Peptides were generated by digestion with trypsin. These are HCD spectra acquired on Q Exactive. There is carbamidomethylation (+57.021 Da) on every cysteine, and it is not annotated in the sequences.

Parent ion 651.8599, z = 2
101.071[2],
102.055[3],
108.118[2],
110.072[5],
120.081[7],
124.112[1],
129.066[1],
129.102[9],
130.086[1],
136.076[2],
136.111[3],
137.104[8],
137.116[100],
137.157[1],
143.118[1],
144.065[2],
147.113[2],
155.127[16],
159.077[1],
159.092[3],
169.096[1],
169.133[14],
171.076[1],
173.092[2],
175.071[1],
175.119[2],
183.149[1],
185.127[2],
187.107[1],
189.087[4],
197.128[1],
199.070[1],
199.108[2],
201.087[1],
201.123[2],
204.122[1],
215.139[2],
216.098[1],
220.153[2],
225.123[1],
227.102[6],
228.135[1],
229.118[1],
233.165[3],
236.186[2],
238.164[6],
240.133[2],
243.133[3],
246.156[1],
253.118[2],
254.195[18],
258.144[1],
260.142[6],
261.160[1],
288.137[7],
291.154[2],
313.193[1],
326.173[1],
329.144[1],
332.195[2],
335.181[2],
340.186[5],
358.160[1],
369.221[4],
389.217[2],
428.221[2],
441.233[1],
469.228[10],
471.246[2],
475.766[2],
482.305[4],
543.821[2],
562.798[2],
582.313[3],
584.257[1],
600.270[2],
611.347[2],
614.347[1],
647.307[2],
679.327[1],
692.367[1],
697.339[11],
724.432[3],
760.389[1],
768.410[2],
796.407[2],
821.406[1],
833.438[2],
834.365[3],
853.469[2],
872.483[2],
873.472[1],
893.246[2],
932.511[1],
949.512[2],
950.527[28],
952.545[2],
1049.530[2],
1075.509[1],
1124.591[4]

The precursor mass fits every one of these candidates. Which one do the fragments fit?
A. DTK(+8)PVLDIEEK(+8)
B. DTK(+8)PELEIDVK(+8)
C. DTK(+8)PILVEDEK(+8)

B
b and y ion matches: 6 for A, 13 for B and 5 for C.

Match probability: 0.99
Fragment matches: imm(E) 102.06, y1-H2O 137.12, y1 155.13, a2 189.09, b2-H2O 199.07, y2-H2O 236.19, y2 254.20, b3-H2O 335.18, int. PEL 340.19, int. EID 358.16, y3 369.22, int. PELE 469.23, int. LEID 471.25, y8++ 475.77, y4 482.31, y9++ 543.82, int. PELEI 582.31, y5 611.35, b6 692.37, int. PELEID 697.34, y6 724.43, b7 821.41, y7 853.47, y8-H2O 932.51, y8 950.53, b9 1049.53